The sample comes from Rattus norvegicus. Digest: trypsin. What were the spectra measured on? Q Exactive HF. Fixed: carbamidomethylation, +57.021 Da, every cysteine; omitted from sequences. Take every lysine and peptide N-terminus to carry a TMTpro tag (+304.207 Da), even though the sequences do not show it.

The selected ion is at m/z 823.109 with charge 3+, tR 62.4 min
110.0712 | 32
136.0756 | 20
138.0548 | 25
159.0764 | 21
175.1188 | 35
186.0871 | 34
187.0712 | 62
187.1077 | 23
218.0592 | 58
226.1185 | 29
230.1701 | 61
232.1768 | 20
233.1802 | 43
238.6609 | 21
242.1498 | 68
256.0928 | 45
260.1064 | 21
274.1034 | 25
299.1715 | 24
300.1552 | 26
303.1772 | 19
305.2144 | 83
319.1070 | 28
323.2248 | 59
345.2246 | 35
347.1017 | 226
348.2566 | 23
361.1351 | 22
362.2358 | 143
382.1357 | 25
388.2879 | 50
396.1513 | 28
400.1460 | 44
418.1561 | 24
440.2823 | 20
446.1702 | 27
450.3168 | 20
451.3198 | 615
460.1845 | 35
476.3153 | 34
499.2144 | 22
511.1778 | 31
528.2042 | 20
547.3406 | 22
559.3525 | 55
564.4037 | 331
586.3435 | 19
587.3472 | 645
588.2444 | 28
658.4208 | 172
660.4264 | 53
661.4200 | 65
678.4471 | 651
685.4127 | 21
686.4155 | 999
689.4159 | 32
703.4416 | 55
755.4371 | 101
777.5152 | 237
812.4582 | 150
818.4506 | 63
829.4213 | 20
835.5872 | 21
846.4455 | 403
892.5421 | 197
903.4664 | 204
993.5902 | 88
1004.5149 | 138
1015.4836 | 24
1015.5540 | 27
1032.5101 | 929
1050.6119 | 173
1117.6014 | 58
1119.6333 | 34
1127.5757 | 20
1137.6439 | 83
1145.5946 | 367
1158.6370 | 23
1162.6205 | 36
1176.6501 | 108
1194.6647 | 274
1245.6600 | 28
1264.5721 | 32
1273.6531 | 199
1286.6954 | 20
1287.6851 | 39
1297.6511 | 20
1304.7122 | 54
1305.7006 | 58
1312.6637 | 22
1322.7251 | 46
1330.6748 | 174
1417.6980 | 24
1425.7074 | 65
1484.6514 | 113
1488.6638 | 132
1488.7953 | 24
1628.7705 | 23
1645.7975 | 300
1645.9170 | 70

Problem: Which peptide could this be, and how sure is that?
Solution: GPQVCGELQGSGTDVNLK
Conf.: near certain
Competing matches: nothing close

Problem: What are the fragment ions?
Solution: 686.4155 is b4, 1032.5101 is b7, 678.4471 is y3, 587.3472 is b3, 451.3198 is y1, 846.4455 is b5, 1145.5946 is b8, 564.4037 is y2, 1194.6647 is y9, 777.5152 is y4, 347.1017 is internal CGE, 903.4664 is b6, 1273.6531 is b9, 892.5421 is y5, 1330.6748 is b10, 1050.6119 is y7, 658.4208 is a4, 362.2358 is b1, 1004.5149 is a7, 1176.6501 is y9-H2O, 993.5902 is y6, 1137.6439 is y8, 305.2144 is intact tag, 242.1498 is internal LQ, 661.4200 is y3-NH3, 818.4506 is a5, 187.0712 is internal GE, 1305.7006 is y10-NH3, 1117.6014 is a8, 218.0592 is internal CG, 559.3525 is a3, 1304.7122 is y10-H2O, 1322.7251 is y10, 256.0928 is internal GTD-H2O, 460.1845 is internal CGEL, 1119.6333 is y8-H2O, 186.0871 is internal QG, 226.1185 is internal PQ, 1245.6600 is a9, 446.1702 is internal VCGE, 300.1552 is internal GEL, 274.1034 is internal GTD, 1015.4836 is b7-NH3, 1417.6980 is b11, 299.1715 is internal LQG, 1312.6637 is b10-H2O, 361.1351 is internal SGTD, 159.0764 is internal GT, 260.1064 is internal VC, 1127.5757 is b8-H2O, 829.4213 is b5-NH3